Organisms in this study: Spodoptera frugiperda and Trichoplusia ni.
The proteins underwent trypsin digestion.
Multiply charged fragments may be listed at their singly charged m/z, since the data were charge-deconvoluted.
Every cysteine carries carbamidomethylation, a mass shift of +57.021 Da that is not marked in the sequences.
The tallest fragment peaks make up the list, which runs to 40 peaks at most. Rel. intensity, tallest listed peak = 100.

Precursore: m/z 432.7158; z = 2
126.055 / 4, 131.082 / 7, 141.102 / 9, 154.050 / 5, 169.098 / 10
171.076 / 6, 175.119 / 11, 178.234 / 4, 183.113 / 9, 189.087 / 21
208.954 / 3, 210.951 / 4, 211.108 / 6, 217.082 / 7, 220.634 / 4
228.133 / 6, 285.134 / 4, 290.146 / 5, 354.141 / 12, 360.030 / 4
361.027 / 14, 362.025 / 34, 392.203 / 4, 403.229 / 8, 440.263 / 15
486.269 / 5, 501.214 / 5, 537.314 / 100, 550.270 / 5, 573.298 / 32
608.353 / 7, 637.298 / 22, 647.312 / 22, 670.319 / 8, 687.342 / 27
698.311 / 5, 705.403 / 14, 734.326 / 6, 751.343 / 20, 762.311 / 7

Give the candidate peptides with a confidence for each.
LNSM[Oxidation]LDR
Posterior probability: 0.99

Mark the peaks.
mz,ion
175.12,y(1)
290.15,y(2)
403.23,y(3)
550.27,y(4)
637.30,y(5)
751.34,y(6)
228.13,b(2)
486.27,y(4)-CH4SO
573.30,y(5)-CH4SO
687.34,y(6)-CH4SO
734.33,y(6)-NH3
211.11,b(2)-NH3

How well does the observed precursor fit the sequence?
Using the theoretical m/z of 432.7158, one obtains an error of -0.1 ppm.

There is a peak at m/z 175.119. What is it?
For m/z 175.119, the assignment is y(1): the last residue (R), charge 1+.